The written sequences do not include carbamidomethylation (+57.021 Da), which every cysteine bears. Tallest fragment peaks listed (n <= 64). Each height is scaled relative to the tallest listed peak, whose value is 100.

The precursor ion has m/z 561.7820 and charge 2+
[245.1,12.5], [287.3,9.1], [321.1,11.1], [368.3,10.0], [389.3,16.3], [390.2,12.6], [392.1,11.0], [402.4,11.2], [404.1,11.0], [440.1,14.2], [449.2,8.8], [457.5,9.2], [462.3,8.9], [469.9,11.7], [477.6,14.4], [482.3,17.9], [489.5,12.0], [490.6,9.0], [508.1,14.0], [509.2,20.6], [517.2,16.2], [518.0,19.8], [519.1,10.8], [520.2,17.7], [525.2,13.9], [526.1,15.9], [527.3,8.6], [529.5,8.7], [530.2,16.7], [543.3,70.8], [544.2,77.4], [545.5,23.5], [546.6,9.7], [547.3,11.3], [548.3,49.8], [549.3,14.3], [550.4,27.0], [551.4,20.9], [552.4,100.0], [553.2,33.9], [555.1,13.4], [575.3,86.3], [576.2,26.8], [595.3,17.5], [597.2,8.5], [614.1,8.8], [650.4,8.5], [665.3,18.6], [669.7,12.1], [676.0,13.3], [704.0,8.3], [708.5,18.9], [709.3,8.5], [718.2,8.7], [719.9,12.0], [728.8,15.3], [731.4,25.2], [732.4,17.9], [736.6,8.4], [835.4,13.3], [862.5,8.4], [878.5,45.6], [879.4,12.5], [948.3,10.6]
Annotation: 389.3 (y(3)) | 575.3 (y(4)) | 731.4 (y(6)) | 878.5 (y(7)) | 245.1 (b(2)) | 392.1 (b(3)) | 449.2 (b(4)) | 548.3 (b(5)) | 835.4 (b(7)) | 530.2 (b(5)-H2O) | 552.4 (prec-H2O 2+) | 549.3 (b(5) isotope) | 576.2 (y(4) isotope) | 879.4 (y(7) isotope)
ID: DEFGVWTIR 99%
Elemental formula: C52H75N13O15
Precursor error: -1.0 ppm
Explained intensity: 35%
Protein's organism: Ceratopteris richardii
Residues the ladder does not order: D1-E2, I8-R9

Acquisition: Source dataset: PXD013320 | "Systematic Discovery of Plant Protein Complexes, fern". The sample is from Ceratopteris richardii. Sample conditions: run type: fraction series; material: frond extract; extract: native extract, size exclusion chromatography. The digesting enzyme was trypsin. The peptides were measured on Orbitrap Fusion. The fragment scans are low resolution (about ±0.5 m/z).